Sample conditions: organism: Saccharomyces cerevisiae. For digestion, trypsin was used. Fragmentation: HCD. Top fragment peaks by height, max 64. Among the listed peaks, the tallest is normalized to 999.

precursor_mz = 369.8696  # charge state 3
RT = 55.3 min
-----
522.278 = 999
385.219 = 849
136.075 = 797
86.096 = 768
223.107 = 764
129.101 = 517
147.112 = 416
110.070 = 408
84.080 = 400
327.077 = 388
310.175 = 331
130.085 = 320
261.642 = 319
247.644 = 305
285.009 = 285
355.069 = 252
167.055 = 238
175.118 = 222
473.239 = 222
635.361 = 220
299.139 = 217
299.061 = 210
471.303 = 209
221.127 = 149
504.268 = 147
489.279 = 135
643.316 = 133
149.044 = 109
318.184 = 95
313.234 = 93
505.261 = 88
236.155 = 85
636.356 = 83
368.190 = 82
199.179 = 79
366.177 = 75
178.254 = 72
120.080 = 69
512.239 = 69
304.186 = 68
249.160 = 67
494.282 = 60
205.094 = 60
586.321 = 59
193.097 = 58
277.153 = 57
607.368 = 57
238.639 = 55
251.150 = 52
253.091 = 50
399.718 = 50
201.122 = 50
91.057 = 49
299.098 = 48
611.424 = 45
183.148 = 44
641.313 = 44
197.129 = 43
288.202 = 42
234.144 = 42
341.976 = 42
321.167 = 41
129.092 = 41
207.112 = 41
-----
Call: RLDHIYYK
Confidence in the match: 0.99
Chemical formula: C52H78N14O13
Precursor error: -0.3 ppm
Explained intensity: 59%
Backbone bonds with an ion: 5 of 7
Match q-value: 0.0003
Residues the ladder does not order: R1-D3
Fragment annotation:
147.112 y(1)
310.175 y(2)
473.239 y(3)
586.321 y(4)
385.219 b(3)
522.278 b(4)
261.642 b(4)(2+)
635.361 b(5)
318.184 b(5)(2+)
399.718 b(6)(2+)
129.101 y(1)-H2O
130.085 y(1)-NH3
368.190 b(3)-NH3
504.268 b(4)-H2O
494.282 a(4)
607.368 a(5)
249.160 int(IY-CO)
251.150 int(HI)
253.091 int(DH)
277.153 int(IY)
366.177 int(LDH)
84.080 immonium K-NH3
86.096 immonium L/I
110.070 immonium H
136.075 immonium Y